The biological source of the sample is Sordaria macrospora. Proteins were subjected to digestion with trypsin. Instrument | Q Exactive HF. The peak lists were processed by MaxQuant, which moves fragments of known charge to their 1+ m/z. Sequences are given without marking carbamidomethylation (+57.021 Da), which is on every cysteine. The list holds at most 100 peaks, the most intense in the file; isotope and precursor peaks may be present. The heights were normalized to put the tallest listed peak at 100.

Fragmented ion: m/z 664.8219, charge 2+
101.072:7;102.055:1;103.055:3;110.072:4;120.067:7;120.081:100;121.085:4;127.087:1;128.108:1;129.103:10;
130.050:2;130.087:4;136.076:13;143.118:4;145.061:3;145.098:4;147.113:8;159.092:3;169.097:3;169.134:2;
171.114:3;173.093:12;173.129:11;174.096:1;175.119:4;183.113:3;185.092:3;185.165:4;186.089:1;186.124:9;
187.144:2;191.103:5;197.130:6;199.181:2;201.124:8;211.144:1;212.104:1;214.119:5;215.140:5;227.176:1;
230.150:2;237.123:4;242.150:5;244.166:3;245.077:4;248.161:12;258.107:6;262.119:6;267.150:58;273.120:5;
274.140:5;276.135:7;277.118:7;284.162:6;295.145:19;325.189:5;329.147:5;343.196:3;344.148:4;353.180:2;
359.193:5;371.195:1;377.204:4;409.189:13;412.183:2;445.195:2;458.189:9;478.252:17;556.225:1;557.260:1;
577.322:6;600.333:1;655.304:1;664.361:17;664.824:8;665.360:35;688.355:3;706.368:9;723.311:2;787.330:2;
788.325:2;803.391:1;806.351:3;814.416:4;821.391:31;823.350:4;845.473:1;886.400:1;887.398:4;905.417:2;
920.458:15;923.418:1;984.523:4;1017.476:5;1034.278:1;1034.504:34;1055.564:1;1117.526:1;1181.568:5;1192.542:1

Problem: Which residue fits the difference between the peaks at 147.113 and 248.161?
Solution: The two peaks differ by 101.048; this matches threonine (T), residue mass 101.048.

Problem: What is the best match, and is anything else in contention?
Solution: FFNVDEVTETK - high

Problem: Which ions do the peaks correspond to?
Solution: 147.113 = y1, 248.161 = y2, 377.204 = y3, 478.252 = y4, 577.322 = y5, 706.368 = y6, 821.391 = y7, 920.458 = y8, 1034.504 = y9, 1181.568 = y10, 295.145 = b2, 409.189 = b3, 129.103 = y1-H2O, 130.087 = y1-NH3, 230.150 = y2-H2O, 359.193 = y3-H2O, 688.355 = y6-H2O, 1017.476 = y9-NH3, 267.150 = a2, 664.824 = precursor²⁺, 173.129 = VT-CO internal, 183.113 = VT-H2O internal, 186.124 = NV-CO internal, 201.124 = VT internal, 214.119 = NV internal, 245.077 = DE internal, 262.119 = FN internal, 329.147 = NVD internal, 344.148 = VDE internal, 445.195 = DEVT internal, 458.189 = NVDE internal, 102.055 = imm E, 120.081 = imm F, 121.085 = imm F iso1

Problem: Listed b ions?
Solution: b2 and b3.

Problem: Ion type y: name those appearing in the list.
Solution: y1, y2, y3, y4, y5, y6, y7, y8, y9 and y10.

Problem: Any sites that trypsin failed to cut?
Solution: Zero.

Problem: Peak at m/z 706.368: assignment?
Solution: The peak at m/z 706.368 is the ion y6, which here means the last 6 residues (EVTETK), charge 1+.